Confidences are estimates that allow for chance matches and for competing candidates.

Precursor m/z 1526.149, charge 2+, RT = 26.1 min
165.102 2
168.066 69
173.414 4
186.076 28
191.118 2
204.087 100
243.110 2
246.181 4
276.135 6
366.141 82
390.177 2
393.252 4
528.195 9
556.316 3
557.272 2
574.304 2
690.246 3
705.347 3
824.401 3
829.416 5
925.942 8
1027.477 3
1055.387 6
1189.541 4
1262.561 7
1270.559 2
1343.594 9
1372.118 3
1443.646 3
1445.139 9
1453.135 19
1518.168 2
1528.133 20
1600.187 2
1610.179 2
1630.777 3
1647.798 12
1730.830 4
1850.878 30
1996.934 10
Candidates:
- LAFQNMN[+1403.5073]GSEYFVK | fairly high
Modifications: an N-glycan of composition HexNAc3Hex4Fuc1 on N7; Theoretical neutral mass: 3050.2836 Da; Explained intensity: 80%; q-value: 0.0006; Protein's organism: Homo sapiens; Order taken from the database: L1-N5, G8-E10, V13-K14
Explained peaks:
165.102 2 none
168.066 69 ox HexNAc-2H2O
173.414 4 none
186.076 28 ox HexNAc-H2O
191.118 2 none
204.087 100 ox HexNAc
243.110 2 internal QN
246.181 4 y2
276.135 6 internal FQ
366.141 82 ox HexHexNAc
390.177 2 internal FQN
393.252 4 y3
528.195 9 ox Hex2HexNAc
556.316 3 y4
557.272 2 b5-NH3
574.304 2 b5
690.246 3 none
705.347 3 b6
824.401 3 Y0++
829.416 5 y7
925.942 8 Y1++
1027.477 3 Y2++
1055.387 6 none
1189.541 4 Y4++
1262.561 7 none
1270.559 2 Y5++
1343.594 9 none
1372.118 3 none
1443.646 3 none
1445.139 9 none
1453.135 19 none
1518.168 2 none
1528.133 20 none
1600.187 2 none
1610.179 2 none
1630.777 3 none
1647.798 12 Y0
1730.830 4 none
1850.878 30 Y1
1996.934 10 Y1+Fuc

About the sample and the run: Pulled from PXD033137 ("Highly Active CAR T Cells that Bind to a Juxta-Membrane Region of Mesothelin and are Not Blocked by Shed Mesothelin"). Organism: Homo sapiens. Proteins were subjected to digestion with trypsin. Tandem mass spectra were obtained on Orbitrap Fusion.